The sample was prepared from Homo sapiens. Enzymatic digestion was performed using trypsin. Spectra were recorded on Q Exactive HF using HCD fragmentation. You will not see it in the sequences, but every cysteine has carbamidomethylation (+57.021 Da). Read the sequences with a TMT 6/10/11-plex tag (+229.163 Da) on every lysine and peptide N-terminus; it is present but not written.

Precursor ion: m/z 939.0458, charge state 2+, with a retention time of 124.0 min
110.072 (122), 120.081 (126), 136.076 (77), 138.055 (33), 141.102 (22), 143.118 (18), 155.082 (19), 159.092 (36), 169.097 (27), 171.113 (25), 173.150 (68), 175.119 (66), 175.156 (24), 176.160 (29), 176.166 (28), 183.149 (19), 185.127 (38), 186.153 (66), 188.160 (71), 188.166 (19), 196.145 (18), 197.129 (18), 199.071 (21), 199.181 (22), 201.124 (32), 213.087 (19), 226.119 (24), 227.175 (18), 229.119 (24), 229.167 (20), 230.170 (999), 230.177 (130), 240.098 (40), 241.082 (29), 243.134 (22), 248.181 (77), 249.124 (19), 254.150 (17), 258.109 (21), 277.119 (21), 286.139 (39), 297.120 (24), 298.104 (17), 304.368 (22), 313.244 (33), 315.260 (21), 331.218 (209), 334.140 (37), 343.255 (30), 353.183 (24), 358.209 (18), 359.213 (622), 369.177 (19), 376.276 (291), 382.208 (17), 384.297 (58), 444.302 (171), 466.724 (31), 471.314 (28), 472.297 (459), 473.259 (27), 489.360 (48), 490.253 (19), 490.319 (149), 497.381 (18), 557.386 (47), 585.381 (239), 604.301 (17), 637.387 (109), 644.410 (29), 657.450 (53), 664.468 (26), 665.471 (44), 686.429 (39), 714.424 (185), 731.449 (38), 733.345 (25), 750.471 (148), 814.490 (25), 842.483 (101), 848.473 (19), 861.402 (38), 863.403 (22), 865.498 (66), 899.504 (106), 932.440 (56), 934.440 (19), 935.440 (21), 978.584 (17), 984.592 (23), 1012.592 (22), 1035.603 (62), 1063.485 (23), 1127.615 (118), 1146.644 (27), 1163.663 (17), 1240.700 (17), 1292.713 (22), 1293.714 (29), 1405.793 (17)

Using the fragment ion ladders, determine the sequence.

Precursor m/z 939.0458, charge 2+, neutral mass 1876.077 Da.

Take water plus a proton (19.018) as the start and read the y series from the C-terminus:
y1 376.276: +357.258 = K(+229.16)
y2 490.319: +114.043 = N
y3 637.387: +147.068 = F
y4 750.471: +113.084 = L/I
y5 865.498: +115.027 = D
y6 978.584: +113.086 = L/I
y7 1035.603: +57.019 = G
y8 1163.663: +128.060 = Q
y9 1292.713: +129.050 = E
y10 1405.793: +113.080 = L/I
Last y ion to whole peptide (MH+): 471.29 = perhaps E + L/I, after taking off the terminal +229.16 (order unknown)

b ions: N-terminus first, starting mass one proton (1.007):
b1 359.213: +358.206 = E with the terminal +229.16
b2 472.297: +113.084 = L/I
b3 585.381: +113.084 = L/I
b4 714.424: +129.043 = E
b5 842.483: +128.059 = Q
b6 899.504: +57.021 = G
b7 1012.592: +113.088 = L/I
b8 1127.615: +115.023 = D
b9 1240.700: +113.085 = L/I
Delta mass, final b ion to full peptide (MH+ minus water): 618.37 = a stretch of undetermined residues

Peptide match EIIEQGIDLFNK; calc. mass 1876.071 Da. The mass differences alone cannot distinguish L from I.

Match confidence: secure, 99%
Ions assigned: 376.276 is y1 +K, 490.319 is y2 +N, 637.387 is y3 +F, 750.471 is y4 +L, 865.498 is y5 +D, 978.584 is y6 +I, 1035.603 is y7 +G, 1163.663 is y8 +Q, 1292.713 is y9 +E, 1405.793 is y10 +I, 359.213 is b1 +E, 472.297 is b2 +I, 585.381 is b3 +I, 714.424 is b4 +E, 842.483 is b5 +Q, 899.504 is b6 +G, 1012.592 is b7 +I, 1127.615 is b8 +D, 1240.700 is b9 +L, 848.473 is y5-NH3, 1146.644 is y8-NH3, 331.218 is a1, 444.302 is a2, 557.386 is a3, 686.429 is a4, 814.490 is a5, 984.592 is a7, 143.118 is internal GI-CO, 171.113 is internal GI, 199.181 is internal II-CO, 201.124 is internal ID-CO, 227.175 is internal II, 229.119 is internal ID, 240.098 is internal EQ-H2O, 243.134 is internal IE, 258.109 is internal EQ, 286.139 is internal GID, 120.081 is immonium F, 230.170 is whole tag, 1293.714 is y9 M+1